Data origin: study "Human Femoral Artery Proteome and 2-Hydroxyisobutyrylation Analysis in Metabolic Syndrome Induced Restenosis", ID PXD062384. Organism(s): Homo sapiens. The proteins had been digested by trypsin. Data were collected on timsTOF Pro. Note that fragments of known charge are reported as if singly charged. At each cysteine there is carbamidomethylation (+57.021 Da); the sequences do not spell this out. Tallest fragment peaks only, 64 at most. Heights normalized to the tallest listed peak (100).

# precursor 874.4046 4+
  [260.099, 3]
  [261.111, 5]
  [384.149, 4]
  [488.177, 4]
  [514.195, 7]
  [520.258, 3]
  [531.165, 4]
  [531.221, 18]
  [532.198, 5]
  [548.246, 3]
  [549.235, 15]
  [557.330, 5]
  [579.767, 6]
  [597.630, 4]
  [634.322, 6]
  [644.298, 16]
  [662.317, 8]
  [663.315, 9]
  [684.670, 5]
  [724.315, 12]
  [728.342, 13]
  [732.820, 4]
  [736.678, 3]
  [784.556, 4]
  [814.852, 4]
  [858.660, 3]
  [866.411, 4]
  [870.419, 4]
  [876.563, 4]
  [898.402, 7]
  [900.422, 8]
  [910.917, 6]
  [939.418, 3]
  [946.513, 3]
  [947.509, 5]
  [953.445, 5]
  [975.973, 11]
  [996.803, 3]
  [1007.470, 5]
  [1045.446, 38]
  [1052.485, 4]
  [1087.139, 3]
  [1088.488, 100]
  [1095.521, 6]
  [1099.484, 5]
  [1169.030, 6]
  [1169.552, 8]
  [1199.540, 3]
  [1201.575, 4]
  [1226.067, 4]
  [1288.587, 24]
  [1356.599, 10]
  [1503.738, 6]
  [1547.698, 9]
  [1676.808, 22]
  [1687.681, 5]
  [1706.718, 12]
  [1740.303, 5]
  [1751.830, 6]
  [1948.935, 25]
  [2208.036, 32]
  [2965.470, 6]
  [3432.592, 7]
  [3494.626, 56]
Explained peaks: y5 at 557.330, y8 at 946.513, y13 at 1503.738, y17 at 1948.935, y19 at 2208.036, y19+++ at 736.678, y20++ at 1169.030, y22+++ at 866.411, b4 at 520.258, b8 at 898.402, b9 at 1045.446, b10++ at 579.767, b11++ at 644.298, b12++ at 724.315, b14 at 1706.718, y19-H2O++ at 1095.521, a8 at 870.419
Top candidate: RPHETGGYM[+15.9949]LECVCLGN[+0.9840]GKGEWTCKPIAEK, 65%
Measured neutral mass: 3493.589 Da